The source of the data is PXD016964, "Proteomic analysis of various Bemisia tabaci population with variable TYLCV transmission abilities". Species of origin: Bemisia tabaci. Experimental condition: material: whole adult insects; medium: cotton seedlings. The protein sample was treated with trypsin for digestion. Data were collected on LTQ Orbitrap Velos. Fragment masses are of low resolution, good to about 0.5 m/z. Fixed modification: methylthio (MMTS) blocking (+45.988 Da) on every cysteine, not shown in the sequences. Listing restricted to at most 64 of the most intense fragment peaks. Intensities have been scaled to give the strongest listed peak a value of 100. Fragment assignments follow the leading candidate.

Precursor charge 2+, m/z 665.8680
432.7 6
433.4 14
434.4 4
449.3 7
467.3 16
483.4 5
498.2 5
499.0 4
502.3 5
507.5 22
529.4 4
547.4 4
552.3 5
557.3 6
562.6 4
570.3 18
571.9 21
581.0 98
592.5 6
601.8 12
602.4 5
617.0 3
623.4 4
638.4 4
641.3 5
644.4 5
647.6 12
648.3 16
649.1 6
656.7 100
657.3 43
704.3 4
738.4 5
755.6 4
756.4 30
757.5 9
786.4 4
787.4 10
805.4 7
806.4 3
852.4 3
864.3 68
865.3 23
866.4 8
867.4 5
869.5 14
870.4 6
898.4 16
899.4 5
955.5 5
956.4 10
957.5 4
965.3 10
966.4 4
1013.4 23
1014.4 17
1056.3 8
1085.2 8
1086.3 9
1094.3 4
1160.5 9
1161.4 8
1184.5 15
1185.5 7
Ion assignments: y4 at 433.4 | y5 at 570.3 | y6 at 756.4 | y7 at 869.5 | y8 at 956.4 | y9 at 1013.4 | y9^2 at 507.5 | y10 at 1160.5 | y10^2 at 581.0 | b8 at 898.4 | b9 at 955.5 | b10 at 1056.3 | b11 at 1184.5 | y5-H2O at 552.3 | y6-H2O at 738.4 | y7-NH3 at 852.4 | y10-H2O^2 at 571.9 | b6-H2O at 557.3 | precursor-H2O^2 at 656.7 | y4+i at 434.4 | y6+i at 757.5 | b8+i at 899.4 | y8+i at 957.5 | y9+i at 1014.4 | y10+i at 1161.4 | b11+i at 1185.5
Top hit: GIFGSLWHGTKK [almost certain]
Modifications: none
Chemical formula: C63H95N17O15
Monoisotopic mass: 1329.7194 Da
Error: +1.6 ppm
Explained intensity: 57%
Cleavages seen: 10 of 11
Observed mass: 1329.721 Da
Order taken from the database: G1-I2